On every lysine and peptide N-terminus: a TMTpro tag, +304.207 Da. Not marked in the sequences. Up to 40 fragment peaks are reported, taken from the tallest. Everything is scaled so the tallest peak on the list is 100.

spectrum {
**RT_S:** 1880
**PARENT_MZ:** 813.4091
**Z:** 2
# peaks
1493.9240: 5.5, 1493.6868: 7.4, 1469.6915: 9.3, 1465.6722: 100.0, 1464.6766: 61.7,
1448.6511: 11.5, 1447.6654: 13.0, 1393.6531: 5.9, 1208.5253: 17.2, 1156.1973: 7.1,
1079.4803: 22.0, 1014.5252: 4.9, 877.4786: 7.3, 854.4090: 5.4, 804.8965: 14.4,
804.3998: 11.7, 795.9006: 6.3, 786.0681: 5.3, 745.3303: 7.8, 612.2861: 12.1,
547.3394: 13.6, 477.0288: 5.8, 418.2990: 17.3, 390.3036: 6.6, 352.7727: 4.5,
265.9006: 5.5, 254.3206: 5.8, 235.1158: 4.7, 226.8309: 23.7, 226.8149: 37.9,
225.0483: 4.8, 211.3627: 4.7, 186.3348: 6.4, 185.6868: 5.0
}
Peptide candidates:
* IEAQMHGGGHER [fairly confident, 90%]
PTMs: only the fixed ones
Elemental formula: C61[13C]7H109N21[15N]2O21S
Matched intensity: 25%
Neutral mass: 1624.804 Da
Order not fixed by the main ion series: A3-M5, G7-R12
Assigned peaks: 612.2861: y6 | 1079.4803: y10 | 1208.5253: y11 | 418.2990: b1 | 547.3394: b2 | 877.4786: b5 | 390.3036: a1 | 804.3998: prec-H2O 2+ | 804.8965: prec-NH3 2+

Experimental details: Digestion was done with trypsin. Mass spectrometer used: Orbitrap Fusion Lumos.